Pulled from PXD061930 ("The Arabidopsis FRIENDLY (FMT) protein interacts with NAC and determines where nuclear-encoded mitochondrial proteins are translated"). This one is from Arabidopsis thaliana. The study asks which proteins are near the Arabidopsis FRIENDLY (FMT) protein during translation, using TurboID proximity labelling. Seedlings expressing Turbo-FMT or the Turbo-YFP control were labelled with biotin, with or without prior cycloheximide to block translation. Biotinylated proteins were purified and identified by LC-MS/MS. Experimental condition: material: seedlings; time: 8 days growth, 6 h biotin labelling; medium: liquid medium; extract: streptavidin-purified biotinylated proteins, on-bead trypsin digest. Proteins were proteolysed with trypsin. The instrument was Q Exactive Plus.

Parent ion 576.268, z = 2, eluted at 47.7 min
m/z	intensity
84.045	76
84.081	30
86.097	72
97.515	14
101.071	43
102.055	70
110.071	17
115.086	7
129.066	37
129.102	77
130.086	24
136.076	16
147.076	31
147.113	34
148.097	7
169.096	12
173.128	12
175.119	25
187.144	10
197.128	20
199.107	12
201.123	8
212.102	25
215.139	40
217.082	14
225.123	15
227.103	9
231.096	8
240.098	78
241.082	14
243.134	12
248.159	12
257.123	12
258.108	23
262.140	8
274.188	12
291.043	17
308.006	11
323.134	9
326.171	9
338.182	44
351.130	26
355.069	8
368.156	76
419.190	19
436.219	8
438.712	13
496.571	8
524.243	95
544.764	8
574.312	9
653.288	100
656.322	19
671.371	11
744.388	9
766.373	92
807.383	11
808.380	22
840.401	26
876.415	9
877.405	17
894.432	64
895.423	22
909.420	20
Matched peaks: 84.045 E-H2O immonium | 86.097 L/I immonium | 101.071 Q immonium | 102.055 a1 | 136.076 Y immonium | 175.119 y1 | 215.139 int. LE-CO | 225.123 int. LE-H2O | 240.098 b2-H2O | 241.082 b2-NH3 | 243.134 int. LE | 257.123 int. QQ | 258.108 b2 | 338.182 y2 | 368.156 b3-H2O | 438.712 y7-H2O++ | 524.243 y4 | 653.288 y5 | 766.373 y6 | 876.415 y7-H2O | 877.405 y7-NH3 | 894.432 y7
Proposed peptides:
* EQQLEGEYR | 99%
Modified residues: none | Elemental formula: C48H74N14O19 | Matched intensity: 59% | Backbone bonds with an ion: 6 of 8 | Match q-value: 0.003 | Order not fixed by the main ion series: E1-Q2, G6-E7